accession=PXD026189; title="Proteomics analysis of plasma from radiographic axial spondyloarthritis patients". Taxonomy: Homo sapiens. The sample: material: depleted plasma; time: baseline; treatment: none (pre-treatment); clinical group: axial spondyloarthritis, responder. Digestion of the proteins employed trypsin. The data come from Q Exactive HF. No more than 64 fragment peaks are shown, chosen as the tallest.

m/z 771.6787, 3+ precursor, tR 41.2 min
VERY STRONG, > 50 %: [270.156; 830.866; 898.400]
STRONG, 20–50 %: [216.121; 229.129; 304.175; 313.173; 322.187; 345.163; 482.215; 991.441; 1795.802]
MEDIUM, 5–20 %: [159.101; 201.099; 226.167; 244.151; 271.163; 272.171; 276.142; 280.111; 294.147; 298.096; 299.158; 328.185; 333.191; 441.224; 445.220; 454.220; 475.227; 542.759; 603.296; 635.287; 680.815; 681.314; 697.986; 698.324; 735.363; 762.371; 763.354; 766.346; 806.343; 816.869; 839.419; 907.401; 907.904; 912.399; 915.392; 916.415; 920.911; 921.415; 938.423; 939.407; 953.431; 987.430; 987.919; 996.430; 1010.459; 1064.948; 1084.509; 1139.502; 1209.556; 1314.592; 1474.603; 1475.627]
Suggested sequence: AIHC(cam)PRPHDFENGEYW(diox)PR
Probability correct: 90%
Modifications: carbamidomethylation on C4 and dioxidation on W16
Molecular formula: C102H141N31O30S
Error: -1.7 ppm
Explained intensity: 33%
Species: Homo sapiens
Measured neutral mass: 2312.014 Da
Order taken from the database: A1-I2, P5-R6, P7-D9, F10-E11, N12-G13, P17-R18
Fragment ions: y2+ at 272.171, b3-H2O+ at 304.175, b3+ at 322.187, a4+ at 454.220, b4+ at 482.215, b9++ at 542.759, PRPHD internal at 603.296, b11++ at 680.815, b11++ iso1 at 681.314, b6+ at 735.363, b13++ at 766.346, b14++ at 830.866, y14-H2O++ at 907.401, y14-NH3++ at 907.904, b15++ at 912.399, y14++ at 916.415, y15-H2O++ at 987.430, y15-NH3++ at 987.919, y15++ at 996.430, y16++ at 1064.948, b9+ at 1084.509